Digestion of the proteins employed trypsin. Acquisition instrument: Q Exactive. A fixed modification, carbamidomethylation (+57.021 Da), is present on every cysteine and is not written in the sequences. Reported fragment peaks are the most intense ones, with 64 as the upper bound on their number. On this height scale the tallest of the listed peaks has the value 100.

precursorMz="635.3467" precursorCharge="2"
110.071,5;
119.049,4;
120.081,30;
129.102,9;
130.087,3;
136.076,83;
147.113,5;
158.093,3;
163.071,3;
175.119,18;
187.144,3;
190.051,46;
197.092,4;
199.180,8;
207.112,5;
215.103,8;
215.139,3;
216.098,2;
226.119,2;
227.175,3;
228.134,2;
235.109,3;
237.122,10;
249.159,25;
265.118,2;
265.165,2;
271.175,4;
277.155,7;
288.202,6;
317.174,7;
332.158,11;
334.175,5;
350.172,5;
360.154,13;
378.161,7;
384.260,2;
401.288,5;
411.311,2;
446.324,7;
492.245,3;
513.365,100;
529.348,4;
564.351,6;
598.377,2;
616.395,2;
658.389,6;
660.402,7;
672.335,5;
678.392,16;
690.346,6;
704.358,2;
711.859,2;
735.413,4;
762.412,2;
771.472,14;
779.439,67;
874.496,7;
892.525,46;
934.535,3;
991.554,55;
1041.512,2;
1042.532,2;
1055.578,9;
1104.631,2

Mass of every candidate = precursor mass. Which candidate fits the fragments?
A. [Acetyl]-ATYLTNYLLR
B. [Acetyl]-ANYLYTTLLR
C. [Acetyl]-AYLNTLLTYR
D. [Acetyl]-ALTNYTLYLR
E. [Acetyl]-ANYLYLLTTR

A.

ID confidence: near certain
Peak identities:
Imm-Y 136.076
y1-17 158.093
y1 175.119
internal LT-28 187.144
b2-18 197.092
internal LL-28 199.180
b2 215.103
internal LT 215.139
internal TN 216.098
internal LL 227.175
internal TY-28 237.122
internal YL-28 249.159
internal TY 265.118
y2-17 271.175
internal YL 277.155
y2 288.202
a3 350.172
b3-18 360.154
b3 378.161
y3-17 384.260
y3 401.288
internal YLTN 492.245
y4 564.351
y5 678.392
y6-17 762.412
y6 779.439
y7 892.525
y8 1055.578